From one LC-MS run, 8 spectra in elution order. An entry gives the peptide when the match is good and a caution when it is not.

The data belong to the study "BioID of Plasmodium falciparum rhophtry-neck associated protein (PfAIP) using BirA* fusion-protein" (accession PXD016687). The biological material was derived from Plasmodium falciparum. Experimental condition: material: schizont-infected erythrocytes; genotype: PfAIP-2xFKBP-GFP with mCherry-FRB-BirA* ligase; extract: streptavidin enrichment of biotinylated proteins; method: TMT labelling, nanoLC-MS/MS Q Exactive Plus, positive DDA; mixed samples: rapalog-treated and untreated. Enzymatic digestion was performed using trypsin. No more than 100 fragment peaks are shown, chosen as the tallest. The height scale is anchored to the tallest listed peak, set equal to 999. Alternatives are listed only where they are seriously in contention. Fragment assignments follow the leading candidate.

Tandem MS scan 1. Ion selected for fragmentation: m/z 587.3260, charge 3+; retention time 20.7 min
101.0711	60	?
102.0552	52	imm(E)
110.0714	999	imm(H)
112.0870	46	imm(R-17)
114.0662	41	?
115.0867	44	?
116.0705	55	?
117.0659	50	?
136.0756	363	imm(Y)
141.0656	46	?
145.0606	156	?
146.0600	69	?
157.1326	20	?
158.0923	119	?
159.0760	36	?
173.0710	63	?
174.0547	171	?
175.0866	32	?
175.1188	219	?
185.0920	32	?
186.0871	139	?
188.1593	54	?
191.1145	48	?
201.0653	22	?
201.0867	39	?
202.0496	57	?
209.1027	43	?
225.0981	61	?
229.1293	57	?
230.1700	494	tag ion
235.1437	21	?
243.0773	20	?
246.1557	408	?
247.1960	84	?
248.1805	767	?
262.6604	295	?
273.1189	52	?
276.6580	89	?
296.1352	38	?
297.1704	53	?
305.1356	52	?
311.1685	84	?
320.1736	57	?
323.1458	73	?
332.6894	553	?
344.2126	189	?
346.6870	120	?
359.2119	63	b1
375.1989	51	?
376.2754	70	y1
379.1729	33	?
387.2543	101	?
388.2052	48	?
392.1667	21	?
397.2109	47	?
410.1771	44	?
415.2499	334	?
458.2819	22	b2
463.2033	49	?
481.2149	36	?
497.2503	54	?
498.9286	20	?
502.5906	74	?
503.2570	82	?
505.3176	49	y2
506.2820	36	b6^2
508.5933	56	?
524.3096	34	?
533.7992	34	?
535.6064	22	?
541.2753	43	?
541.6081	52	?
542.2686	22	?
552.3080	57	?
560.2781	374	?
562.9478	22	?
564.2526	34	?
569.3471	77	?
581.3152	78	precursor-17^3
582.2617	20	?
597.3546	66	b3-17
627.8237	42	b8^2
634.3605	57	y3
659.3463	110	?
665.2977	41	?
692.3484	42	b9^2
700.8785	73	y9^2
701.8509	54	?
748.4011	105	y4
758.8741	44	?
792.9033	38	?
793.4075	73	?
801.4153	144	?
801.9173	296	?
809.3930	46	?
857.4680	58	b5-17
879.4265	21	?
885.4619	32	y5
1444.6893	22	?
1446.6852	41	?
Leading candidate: [TMT6plex]-EVRPYHNEEK[TMT6plex] with an M+1 precursor (85%)
Mods: a TMT 6/10/11-plex tag on the N-terminus and a TMT 6/10/11-plex tag on K10
Monoisotopic mass: 1757.9466 Da
Bond coverage: 7 of 9
Protein's organism: Plasmodium falciparum
Precursor neutral mass: 1758.956 Da (M+1 peak)

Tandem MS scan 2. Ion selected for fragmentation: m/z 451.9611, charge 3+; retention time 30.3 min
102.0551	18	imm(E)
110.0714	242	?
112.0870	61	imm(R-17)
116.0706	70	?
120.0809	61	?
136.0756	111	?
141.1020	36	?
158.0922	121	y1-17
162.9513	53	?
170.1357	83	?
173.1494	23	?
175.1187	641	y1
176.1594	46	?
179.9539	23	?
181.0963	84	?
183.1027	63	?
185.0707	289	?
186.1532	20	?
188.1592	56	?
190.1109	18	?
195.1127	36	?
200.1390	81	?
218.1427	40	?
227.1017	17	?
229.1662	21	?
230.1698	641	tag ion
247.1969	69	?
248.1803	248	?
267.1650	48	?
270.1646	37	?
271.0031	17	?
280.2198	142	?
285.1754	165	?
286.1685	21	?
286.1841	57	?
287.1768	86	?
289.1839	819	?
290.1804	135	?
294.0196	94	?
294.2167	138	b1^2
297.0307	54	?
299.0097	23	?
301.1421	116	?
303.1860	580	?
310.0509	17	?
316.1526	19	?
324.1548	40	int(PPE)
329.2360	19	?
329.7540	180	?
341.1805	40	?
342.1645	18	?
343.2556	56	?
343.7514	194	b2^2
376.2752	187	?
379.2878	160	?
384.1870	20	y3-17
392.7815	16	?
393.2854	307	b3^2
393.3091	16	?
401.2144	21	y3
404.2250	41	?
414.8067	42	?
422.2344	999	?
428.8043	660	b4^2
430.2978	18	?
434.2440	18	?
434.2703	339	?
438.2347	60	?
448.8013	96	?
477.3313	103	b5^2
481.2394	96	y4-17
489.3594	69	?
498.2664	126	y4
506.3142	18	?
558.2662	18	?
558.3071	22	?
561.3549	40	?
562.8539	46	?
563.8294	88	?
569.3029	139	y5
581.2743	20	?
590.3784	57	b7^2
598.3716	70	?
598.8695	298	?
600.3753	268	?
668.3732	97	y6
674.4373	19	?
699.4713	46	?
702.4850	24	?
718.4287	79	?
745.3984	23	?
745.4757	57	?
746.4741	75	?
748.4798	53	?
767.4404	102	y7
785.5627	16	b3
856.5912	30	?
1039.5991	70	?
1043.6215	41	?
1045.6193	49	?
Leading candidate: [TMT6plex]-K[TMT6plex]VVAPPER (99%)
Mods: a TMT 6/10/11-plex tag on the N-terminus and a TMT 6/10/11-plex tag on K1
Monoisotopic mass: 1352.8546 Da
Bond coverage: 6 of 7
Protein's organism: Plasmodium falciparum
Precursor neutral mass: 1352.861 Da
Termini: one end was not made by the enzyme

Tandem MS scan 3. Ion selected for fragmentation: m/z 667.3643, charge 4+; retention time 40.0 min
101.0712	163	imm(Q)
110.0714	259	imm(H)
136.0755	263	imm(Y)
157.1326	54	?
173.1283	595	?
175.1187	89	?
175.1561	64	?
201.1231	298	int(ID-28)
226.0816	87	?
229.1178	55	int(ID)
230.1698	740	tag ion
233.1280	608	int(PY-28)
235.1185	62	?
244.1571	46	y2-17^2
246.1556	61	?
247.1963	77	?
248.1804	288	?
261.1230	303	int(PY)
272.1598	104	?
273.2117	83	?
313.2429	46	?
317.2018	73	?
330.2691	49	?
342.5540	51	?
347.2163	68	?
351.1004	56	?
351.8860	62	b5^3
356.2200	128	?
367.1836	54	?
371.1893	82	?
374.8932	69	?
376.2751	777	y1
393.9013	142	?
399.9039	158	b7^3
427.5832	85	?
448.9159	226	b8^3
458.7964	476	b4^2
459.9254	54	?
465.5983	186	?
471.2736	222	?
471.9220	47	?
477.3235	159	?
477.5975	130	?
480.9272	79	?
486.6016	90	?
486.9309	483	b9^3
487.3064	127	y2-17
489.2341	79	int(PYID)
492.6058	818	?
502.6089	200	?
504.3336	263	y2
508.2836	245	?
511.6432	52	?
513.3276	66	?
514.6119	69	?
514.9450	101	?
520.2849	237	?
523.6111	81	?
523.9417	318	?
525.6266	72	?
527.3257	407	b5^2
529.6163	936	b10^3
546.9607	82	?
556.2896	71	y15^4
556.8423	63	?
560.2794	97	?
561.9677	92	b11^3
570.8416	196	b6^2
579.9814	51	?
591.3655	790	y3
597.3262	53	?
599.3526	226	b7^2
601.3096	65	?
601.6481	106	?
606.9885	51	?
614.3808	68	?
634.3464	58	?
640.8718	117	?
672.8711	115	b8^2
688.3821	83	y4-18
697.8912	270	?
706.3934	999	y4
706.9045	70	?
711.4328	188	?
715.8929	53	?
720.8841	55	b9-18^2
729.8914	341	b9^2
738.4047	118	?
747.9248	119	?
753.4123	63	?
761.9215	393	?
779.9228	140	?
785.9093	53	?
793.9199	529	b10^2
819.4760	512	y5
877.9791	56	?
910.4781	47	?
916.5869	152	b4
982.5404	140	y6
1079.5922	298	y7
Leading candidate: [TMT6plex]-TIK[TMT6plex]DHSGM[Oxidation]NQPYIDSQK[TMT6plex] with an M+1 precursor (99%)
Mods: a TMT 6/10/11-plex tag on the N-terminus, a TMT 6/10/11-plex tag on K3, oxidation on M8 and a TMT 6/10/11-plex tag on K17
Monoisotopic mass: 2664.4150 Da
Bond coverage: 14 of 16
Precursor neutral mass: 2665.428 Da (M+1 peak)

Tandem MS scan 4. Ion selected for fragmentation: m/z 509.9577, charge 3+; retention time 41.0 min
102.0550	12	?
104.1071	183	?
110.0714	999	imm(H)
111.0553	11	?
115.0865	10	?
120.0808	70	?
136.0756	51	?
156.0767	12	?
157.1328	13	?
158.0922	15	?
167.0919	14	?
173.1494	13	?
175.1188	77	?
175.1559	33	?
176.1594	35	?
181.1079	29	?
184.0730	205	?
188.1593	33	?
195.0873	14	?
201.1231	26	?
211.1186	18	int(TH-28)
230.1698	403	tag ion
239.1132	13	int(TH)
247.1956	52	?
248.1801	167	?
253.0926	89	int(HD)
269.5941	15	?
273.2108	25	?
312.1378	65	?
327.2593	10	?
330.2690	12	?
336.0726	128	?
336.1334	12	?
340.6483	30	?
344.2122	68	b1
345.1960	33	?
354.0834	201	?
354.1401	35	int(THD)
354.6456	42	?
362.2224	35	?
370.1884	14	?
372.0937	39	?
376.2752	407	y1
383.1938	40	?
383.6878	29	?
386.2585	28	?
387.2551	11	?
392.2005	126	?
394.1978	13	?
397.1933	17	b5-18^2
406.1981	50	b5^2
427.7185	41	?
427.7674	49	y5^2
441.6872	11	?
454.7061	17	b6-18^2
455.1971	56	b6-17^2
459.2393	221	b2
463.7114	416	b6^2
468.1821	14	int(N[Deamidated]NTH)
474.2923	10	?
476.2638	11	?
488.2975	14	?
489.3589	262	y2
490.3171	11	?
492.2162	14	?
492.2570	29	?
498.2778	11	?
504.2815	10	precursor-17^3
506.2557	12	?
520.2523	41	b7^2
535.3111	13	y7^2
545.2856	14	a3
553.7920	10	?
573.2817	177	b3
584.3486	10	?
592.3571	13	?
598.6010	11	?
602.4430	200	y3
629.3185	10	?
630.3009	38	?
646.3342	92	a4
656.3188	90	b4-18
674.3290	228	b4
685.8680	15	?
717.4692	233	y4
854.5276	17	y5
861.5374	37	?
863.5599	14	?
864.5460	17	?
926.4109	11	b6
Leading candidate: [TMT6plex]-NN[Deamidated]NTHDLIK[TMT6plex] (75%) / [TMT6plex]-N[Deamidated]NNTHDLIK[TMT6plex] (20%)
Positional isomers that this scan does not fully resolve.
Protein's organism: Plasmodium falciparum
Precursor neutral mass: 1526.851 Da

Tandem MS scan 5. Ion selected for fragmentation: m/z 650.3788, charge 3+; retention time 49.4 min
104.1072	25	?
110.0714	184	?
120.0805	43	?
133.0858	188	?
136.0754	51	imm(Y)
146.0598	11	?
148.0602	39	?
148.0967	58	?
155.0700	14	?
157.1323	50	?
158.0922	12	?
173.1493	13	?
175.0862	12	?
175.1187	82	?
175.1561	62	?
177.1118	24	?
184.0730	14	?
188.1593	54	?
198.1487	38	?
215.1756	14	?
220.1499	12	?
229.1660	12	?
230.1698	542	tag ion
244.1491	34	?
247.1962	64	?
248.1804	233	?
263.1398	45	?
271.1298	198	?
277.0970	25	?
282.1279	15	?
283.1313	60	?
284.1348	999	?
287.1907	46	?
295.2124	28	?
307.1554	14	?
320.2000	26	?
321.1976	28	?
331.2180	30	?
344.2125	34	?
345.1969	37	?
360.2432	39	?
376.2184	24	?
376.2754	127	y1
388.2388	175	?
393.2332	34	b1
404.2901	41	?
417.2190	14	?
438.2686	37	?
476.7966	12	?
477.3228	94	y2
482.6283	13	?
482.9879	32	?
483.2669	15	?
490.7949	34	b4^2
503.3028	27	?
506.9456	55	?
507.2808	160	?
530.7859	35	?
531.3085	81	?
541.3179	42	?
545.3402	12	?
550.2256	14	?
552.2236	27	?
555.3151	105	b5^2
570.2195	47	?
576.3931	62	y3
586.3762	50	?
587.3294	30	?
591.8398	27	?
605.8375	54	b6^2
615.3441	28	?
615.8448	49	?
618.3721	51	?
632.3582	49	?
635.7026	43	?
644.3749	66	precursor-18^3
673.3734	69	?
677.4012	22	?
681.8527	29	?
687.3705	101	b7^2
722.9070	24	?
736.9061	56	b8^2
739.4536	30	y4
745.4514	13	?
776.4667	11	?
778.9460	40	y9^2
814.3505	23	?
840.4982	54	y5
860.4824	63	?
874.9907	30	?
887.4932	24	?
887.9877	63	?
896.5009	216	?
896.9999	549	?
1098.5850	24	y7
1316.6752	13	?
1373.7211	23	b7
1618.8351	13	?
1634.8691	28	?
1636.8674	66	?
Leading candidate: [TMT6plex]-YTK[TMT6plex]EETYVTK[TMT6plex] (90%)
Mods: a TMT 6/10/11-plex tag on the N-terminus, a TMT 6/10/11-plex tag on K3 and a TMT 6/10/11-plex tag on K10
Monoisotopic mass: 1948.1126 Da
Bond coverage: 8 of 9
Protein's organism: Plasmodium falciparum
Precursor neutral mass: 1948.115 Da
Termini: one end was not made by the enzyme

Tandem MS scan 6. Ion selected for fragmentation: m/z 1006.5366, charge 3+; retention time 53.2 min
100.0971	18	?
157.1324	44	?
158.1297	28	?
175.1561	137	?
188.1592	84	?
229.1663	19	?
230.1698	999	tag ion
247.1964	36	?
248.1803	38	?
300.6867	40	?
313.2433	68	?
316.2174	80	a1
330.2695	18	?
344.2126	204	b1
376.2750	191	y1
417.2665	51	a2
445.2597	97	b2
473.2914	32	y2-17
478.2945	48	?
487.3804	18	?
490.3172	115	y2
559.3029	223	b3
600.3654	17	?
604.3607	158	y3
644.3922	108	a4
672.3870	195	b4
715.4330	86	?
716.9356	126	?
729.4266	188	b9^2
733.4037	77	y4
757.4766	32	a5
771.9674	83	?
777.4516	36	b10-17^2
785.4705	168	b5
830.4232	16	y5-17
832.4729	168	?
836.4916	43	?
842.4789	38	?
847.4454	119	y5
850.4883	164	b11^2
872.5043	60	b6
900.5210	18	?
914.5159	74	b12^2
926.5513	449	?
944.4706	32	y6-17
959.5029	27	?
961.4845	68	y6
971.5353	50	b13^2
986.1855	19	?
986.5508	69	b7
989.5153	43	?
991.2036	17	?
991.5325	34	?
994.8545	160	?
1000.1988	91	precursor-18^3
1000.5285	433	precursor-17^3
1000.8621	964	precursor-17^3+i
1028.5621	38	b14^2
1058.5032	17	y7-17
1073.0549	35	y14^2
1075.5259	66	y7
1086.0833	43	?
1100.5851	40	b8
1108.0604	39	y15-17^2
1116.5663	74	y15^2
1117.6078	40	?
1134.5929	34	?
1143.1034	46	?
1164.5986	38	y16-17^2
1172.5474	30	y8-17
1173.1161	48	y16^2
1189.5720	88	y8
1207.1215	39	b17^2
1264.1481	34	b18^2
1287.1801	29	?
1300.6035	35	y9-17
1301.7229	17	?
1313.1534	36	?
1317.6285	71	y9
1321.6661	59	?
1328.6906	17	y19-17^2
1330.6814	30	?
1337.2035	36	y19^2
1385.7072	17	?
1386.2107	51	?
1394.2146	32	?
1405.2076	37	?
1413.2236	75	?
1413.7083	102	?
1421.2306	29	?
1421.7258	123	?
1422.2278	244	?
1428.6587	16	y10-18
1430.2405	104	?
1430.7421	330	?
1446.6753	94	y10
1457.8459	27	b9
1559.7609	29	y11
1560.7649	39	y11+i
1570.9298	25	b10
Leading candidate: [TMT6plex]-NTNILSNNK[TMT6plex]IEQNNNNENNK[TMT6plex] with an M+1 precursor (99%)
Mods: a TMT 6/10/11-plex tag on the N-terminus, a TMT 6/10/11-plex tag on K9 and a TMT 6/10/11-plex tag on K20
Monoisotopic mass: 3015.5942 Da
Bond coverage: 19 of 19
Protein's organism: Plasmodium falciparum
Precursor neutral mass: 3016.588 Da (M+1 peak)

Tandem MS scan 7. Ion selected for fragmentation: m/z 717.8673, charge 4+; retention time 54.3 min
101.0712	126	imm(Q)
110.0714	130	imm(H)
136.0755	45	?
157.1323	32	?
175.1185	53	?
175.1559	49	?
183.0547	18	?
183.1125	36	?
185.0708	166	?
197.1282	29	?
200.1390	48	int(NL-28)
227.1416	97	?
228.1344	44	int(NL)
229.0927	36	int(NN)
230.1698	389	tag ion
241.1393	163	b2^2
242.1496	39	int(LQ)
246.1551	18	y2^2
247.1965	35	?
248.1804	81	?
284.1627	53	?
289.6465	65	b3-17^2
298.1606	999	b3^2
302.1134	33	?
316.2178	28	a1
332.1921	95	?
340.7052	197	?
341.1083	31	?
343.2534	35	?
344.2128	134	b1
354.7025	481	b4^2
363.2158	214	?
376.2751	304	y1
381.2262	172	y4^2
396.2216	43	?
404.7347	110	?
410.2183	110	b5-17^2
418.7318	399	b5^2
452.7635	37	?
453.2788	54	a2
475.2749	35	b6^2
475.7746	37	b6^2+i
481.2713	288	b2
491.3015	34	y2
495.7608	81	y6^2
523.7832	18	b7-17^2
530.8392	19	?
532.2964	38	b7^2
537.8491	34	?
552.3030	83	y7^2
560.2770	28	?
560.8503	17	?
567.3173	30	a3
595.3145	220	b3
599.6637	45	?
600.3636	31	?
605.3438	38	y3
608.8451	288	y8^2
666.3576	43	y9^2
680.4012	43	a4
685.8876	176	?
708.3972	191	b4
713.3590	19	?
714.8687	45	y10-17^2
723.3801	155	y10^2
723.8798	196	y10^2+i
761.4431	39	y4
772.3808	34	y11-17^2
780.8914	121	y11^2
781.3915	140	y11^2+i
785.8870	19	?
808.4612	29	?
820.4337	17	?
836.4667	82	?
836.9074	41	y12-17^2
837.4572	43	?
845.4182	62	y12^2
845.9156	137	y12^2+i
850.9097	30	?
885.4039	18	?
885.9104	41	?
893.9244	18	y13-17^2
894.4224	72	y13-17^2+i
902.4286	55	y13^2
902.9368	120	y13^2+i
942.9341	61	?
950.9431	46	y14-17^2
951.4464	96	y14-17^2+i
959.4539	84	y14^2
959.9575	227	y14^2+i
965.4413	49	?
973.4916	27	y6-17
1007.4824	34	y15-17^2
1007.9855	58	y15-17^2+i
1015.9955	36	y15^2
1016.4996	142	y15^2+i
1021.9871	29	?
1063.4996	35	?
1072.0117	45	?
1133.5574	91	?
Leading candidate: [TMT6plex]-NHNLQLNNEDNDLLNDRNDK[TMT6plex] with an M+2 precursor (90%) / [TMT6plex]-NHNLQLNN[Deamidated]EDNDLLNDRNDK[TMT6plex] with an M+1 precursor (5%)
Either deamidation, or the instrument picked a heavier isotope.
Mods: a TMT 6/10/11-plex tag on the N-terminus and a TMT 6/10/11-plex tag on K20
Monoisotopic mass: 2865.4371 Da
Bond coverage: 18 of 19
Protein's organism: Plasmodium falciparum
Precursor neutral mass: 2867.440 Da (M+2 peak)

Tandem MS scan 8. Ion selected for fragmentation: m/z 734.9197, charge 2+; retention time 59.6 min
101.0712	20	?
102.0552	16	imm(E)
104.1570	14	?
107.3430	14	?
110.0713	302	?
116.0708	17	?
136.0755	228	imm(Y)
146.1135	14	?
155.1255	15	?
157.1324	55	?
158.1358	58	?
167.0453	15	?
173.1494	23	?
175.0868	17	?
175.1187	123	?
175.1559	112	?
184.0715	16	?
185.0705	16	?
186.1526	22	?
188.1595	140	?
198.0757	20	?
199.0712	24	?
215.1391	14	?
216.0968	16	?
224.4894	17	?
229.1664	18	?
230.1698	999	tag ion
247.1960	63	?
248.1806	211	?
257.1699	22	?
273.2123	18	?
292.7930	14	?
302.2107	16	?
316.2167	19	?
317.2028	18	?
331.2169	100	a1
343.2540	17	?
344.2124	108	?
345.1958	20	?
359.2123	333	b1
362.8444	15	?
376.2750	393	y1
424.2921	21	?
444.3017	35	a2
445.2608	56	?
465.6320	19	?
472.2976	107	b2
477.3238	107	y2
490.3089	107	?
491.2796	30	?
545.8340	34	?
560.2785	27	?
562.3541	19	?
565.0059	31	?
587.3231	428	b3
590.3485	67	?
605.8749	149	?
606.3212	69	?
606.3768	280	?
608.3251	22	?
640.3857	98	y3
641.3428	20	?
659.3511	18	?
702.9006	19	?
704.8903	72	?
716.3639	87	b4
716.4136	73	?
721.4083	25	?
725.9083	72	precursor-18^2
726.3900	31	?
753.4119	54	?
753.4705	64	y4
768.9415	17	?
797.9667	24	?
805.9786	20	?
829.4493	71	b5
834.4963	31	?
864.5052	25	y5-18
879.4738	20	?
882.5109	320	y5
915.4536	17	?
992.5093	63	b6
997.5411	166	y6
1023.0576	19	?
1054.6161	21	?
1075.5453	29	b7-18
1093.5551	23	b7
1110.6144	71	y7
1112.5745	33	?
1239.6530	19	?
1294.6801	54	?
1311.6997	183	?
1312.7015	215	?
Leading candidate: [TMT6plex]-EIN[Deamidated]EIYTK[TMT6plex] (99%)
Mods: a TMT 6/10/11-plex tag on the N-terminus, deamidation on N3 and a TMT 6/10/11-plex tag on K8
Monoisotopic mass: 1467.8227 Da
Bond coverage: 7 of 7
Protein's organism: Plasmodium falciparum
Precursor neutral mass: 1467.825 Da